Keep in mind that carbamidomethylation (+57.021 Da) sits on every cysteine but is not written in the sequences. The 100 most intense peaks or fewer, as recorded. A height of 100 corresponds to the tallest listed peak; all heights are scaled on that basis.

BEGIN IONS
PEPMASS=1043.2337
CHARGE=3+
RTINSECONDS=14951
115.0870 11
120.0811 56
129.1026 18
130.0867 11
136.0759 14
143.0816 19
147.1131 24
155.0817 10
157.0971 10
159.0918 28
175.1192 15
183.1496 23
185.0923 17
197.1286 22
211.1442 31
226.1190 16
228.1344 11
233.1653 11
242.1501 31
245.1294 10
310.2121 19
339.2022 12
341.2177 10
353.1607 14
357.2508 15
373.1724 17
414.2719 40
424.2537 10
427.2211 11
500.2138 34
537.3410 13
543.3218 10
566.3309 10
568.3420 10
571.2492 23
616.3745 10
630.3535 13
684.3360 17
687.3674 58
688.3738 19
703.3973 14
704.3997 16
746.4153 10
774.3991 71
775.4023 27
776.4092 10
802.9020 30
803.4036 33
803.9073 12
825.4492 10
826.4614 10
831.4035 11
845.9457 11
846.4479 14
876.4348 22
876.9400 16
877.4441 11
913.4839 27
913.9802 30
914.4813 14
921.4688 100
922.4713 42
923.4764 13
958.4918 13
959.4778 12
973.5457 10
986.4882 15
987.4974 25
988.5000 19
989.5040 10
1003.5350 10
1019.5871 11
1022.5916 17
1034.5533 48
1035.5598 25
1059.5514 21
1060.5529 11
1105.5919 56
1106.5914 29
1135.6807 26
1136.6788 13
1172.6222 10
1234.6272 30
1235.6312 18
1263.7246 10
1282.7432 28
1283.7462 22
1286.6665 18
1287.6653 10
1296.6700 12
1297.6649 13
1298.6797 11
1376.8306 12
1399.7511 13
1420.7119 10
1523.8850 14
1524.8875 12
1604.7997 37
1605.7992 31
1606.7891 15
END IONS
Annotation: a2 = 115.0870 | imm(F) = 120.0811 | y1-H2O = 129.1026 | y1-NH3 = 130.0867 | b2 = 143.0816 | y1 = 147.1131 | internal GP = 155.0817 | internal PS-CO = 157.0971 | imm(W) = 159.0918 | internal PI-CO = 183.1496 | internal PS = 185.0923 | internal VP = 197.1286 | internal PI = 211.1442 | internal NL = 228.1344 | b3 = 242.1501 | internal FP = 245.1294 | internal VPI = 310.2121 | b4 = 339.2022 | y3 = 357.2508 | internal KDE = 373.1724 | y4 = 414.2719 | internal PIVN = 424.2537 | internal PSWE = 500.2138 | internal PIVNL = 537.3410 | internal PSWEA = 571.2492 | y6 = 630.3535 | internal PSWEAL = 684.3360 | y7 = 687.3674 | y7 iso1 = 688.3738 | y8 = 774.3991 | y8 iso1 = 775.4023 | y8 iso2 = 776.4092 | y15++ = 802.9020 | y15++ iso1 = 803.4036 | y15++ iso2 = 803.9073 | y16++ = 876.4348 | y16++ iso1 = 876.9400 | y16++ iso2 = 877.4441 | y9 = 921.4688 | y9 iso1 = 922.4713 | y9 iso2 = 923.4764 | b18-NH3++ = 1003.5350 | y10 = 1034.5533 | y10 iso1 = 1035.5598 | y11 = 1105.5919 | y11 iso1 = 1106.5914 | y12 = 1234.6272 | y12 iso1 = 1235.6312 | b12 = 1263.7246 | y13 = 1420.7119 | b14 = 1523.8850 | b14 iso1 = 1524.8875 | y15 = 1604.7997 | y15 iso1 = 1605.7992 | y15 iso2 = 1606.7891
Leading candidate: AAVPIVNLKDELLFPSWEALFSGSEGPLK, probability 0.99
Modified residues: none | Chemical formula: C147H227N33O42 | Theoretical neutral mass: 3126.6641 Da | Precursor error: +4.8 ppm | Bond coverage: 17 of 28 | From protein: Collagen alpha-1(XVIII) chain (COL18A1, P39060) | Neutral mass: 3126.679 Da | Order not shown by the fragments: I5-L12, P15-S16, S24-E25, P27-L28

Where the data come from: organism=Homo sapiens. Recorded for this sample: material: cell line; strain: KURAMOCHI. The proteins were cleaved with trypsin. Note that fragmentation was by HCD.